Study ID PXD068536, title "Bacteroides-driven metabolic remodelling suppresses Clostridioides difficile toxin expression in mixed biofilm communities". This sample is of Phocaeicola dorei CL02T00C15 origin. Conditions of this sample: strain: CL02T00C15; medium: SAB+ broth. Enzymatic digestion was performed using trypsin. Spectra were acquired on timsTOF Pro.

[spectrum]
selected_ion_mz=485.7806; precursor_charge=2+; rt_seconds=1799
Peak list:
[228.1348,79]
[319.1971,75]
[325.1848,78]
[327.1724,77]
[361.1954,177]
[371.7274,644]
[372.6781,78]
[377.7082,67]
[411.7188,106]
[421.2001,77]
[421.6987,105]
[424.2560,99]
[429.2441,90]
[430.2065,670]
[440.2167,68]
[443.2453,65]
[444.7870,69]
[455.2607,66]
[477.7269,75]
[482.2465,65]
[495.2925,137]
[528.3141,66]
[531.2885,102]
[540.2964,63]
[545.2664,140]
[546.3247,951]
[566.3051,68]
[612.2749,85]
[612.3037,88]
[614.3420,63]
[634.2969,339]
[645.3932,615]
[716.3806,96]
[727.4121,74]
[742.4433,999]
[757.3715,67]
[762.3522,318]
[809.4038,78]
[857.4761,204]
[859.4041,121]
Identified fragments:
319.1971: y(3)
546.3247: y(6)
645.3932: y(7)
742.4433: y(8)
371.7274: y(8) 2+
857.4761: y(9)
429.2441: y(9) 2+
528.3141: y(6)-H2O
228.1348: int(VGA)
325.1848: int(PVGA)
424.2560: int(PVGAV)
495.2925: int(PVGAVA)
Proposed sequence: IDPVGAVATK
P(correct): 99%
Competing matches: -
Elemental formula: C43H75N11O14 | Precursor error: -2.9 ppm | Explained intensity: 54% | Bonds covered: 5 of 9 | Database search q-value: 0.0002